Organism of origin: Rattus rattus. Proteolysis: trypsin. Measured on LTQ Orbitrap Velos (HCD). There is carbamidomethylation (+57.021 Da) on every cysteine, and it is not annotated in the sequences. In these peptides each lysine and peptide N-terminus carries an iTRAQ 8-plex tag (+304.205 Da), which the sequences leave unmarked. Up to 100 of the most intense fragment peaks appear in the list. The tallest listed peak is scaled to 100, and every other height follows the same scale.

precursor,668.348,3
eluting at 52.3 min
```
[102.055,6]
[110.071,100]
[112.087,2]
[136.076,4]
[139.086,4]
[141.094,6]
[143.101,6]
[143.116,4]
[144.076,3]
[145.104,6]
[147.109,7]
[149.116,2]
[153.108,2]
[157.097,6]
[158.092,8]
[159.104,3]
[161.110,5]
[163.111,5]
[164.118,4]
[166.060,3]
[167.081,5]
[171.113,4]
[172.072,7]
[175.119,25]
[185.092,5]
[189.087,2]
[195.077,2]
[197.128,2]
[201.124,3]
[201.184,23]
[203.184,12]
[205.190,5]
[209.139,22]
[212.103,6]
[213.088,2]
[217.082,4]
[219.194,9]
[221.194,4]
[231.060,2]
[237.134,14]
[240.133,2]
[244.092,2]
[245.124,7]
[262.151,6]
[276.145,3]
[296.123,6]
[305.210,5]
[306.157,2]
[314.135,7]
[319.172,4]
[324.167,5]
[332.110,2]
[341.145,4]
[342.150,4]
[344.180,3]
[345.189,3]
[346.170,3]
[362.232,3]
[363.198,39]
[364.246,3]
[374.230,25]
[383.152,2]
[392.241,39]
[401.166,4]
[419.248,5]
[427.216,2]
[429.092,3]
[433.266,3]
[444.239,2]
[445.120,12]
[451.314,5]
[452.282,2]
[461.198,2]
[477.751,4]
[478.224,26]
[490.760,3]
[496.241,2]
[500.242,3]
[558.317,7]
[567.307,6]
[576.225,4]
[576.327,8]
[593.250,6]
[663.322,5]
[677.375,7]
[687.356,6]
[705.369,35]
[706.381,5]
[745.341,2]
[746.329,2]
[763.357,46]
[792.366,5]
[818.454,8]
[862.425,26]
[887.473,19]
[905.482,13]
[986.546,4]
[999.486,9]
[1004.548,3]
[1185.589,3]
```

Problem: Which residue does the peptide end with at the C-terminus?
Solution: Arginine, i.e. R.

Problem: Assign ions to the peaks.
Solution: 175.12 [y1 +R]; 262.15 [y2 +S]; 363.20 [y3 +T]; 478.22 [y4 +D]; 593.25 [y5 +D]; 763.36 [y7 +GI]; 862.43 [y8 +V]; 999.49 [y9 +H]; 500.24 [y9 2+]; 1185.59 [y11 +SV]; 392.24 [b1 +S]; 576.33 [b3 +PS]; 705.37 [b4 +E]; 818.45 [b5 +I]; 905.48 [b6 +S]; 1004.55 [b7 +V]; 158.09 [y1-NH3]; 245.12 [y2-NH3]; 345.19 [y3-H2O]; 346.17 [y3-NH3]; 461.20 [y4-NH3]; 576.23 [y5-NH3]; 745.34 [y7-H2O]; 746.33 [y7-NH3]; 558.32 [b3-H2O]; 687.36 [b4-H2O]; 887.47 [b6-H2O]; 986.55 [b7-H2O]; 364.25 [a1]; 677.38 [a4]; 143.12 [GI-CO internal]; 157.10 [VG internal]; 167.08 [PS-H2O internal]; 171.11 [GI internal]; 185.09 [PS internal]; 189.09 [TS internal]; 201.12 [IS internal]; 209.14 [VH-CO internal]; 217.08 [SE internal]; 231.06 [DD internal]; 237.13 [VH internal]; 296.12 [PSE-H2O internal]; 306.16 [SVH-H2O internal]; 314.14 [PSE internal]; 324.17 [SVH internal]; 332.11 [DDT internal]; 401.17 [GIDD internal]; 427.22 [PSEI internal]; 102.06 [immonium E]; 110.07 [immonium H]; 112.09 [immonium R-NH3]; 305.21 [intact tag]; 706.38 [b4 M+1]

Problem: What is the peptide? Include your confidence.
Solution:
- SPSEISVHVGIDDTSR	0.99

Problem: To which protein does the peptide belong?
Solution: Copper-transporting ATPase 1 (Atp7a, P70705, Rattus norvegicus), residues 1422 to 1437.

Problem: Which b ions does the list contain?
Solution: b1, b3, b4, b5, b6 and b7.

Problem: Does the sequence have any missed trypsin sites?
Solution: It has none.